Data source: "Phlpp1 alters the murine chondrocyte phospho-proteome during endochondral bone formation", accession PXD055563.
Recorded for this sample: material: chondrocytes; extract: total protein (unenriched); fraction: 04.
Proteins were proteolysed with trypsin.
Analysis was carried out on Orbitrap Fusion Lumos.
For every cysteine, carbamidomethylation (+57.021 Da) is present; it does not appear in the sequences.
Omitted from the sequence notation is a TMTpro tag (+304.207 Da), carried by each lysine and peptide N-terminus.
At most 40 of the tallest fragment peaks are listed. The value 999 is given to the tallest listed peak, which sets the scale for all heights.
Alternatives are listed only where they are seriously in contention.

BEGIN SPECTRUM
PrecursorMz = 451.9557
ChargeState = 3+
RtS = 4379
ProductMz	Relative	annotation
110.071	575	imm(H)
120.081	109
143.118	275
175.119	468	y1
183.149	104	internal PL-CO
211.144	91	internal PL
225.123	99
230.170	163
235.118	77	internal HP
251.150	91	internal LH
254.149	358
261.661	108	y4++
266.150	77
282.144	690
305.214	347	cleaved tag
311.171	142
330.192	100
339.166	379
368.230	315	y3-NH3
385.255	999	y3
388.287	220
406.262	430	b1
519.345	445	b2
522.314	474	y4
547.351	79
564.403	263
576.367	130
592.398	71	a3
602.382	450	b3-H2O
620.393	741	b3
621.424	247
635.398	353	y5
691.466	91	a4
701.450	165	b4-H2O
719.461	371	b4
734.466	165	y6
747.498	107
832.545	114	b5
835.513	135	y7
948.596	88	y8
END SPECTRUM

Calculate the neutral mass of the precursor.
That works out to 1352.845 Da: (m/z − 1.00728) × 3.

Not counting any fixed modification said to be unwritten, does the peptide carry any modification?
Modifications to report: none.

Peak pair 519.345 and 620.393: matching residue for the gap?
Difference 101.048, in line with threonine (T) (residue mass 101.048).

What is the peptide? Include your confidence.
TLTVLHPLR
How sure: very high, 99%
Next best: none